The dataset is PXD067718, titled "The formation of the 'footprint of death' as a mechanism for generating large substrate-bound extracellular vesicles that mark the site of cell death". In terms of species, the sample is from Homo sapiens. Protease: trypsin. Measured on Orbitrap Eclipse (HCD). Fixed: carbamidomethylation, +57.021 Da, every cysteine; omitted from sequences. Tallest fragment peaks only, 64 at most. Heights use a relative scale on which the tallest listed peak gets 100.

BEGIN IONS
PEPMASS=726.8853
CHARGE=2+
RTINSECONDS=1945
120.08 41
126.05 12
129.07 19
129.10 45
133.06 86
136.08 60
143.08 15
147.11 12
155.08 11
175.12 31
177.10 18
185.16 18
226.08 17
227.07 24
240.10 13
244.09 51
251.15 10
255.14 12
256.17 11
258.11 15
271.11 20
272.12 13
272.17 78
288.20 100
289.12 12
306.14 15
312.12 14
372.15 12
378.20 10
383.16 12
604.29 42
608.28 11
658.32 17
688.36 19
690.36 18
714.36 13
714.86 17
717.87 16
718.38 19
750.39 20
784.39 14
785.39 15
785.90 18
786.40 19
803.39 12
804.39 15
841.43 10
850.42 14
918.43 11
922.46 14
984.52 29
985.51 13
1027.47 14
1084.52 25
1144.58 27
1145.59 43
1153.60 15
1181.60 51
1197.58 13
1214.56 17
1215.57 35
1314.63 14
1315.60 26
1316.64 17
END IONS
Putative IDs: {"(+42.01)-VNGRPLEMIEPR": "speculative"}
Identified fragments: y1 175.12 | y2-NH3 255.14 | y2 272.17 | precursor-H2O++ 717.87 | precursor-NH3++ 718.38 | y8 984.52 | a10 1153.60 | b10 1181.60